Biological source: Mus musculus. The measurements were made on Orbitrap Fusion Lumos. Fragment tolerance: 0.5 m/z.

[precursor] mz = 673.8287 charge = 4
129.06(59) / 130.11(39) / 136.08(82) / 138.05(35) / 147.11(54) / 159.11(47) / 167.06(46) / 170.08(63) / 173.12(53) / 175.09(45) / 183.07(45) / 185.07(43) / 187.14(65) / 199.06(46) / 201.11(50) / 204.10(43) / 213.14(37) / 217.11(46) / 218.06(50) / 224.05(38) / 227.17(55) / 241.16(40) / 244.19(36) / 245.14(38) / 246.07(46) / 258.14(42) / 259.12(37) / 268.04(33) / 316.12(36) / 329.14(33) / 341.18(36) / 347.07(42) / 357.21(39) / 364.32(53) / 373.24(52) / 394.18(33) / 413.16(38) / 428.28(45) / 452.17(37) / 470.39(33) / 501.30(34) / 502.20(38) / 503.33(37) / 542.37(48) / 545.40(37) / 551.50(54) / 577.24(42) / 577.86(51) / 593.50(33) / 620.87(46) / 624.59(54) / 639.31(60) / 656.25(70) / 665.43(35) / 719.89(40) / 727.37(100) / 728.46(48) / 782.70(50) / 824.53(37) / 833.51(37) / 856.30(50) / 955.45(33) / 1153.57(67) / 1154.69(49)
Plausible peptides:
#1 NMTVEQLLTGS(ph)PTSPTVEPEKPTR (90%)
#2 NMTVEQLLT(ph)GSPTSPTVEPEKPTR (5%)
Modified residues: phosphorylation on S11
Elemental formula: C111H187N30O43PS
Calculated monoisotopic mass: 2691.2827 Da
Mass error: +1.1 ppm
Share of listed intensity explained: 22%
Backbone bonds with an ion: 10 of 23
Measured neutral mass: 2691.286 Da
Order taken from the database: N1-M2, V4-S11, P12-S14, P15-T16, P19-E20, P22-T23
What each peak is for the first candidate: 175.09 is y1; 218.06 is a2; 246.07 is b2; 347.07 is b3; 373.24 is y3; 501.30 is y4; 719.89 is y13(2+); 727.37 is y6; 728.46 is y6 iso1; 856.30 is y7; 955.45 is y8; 1153.57 is y10; 1154.69 is y10 iso1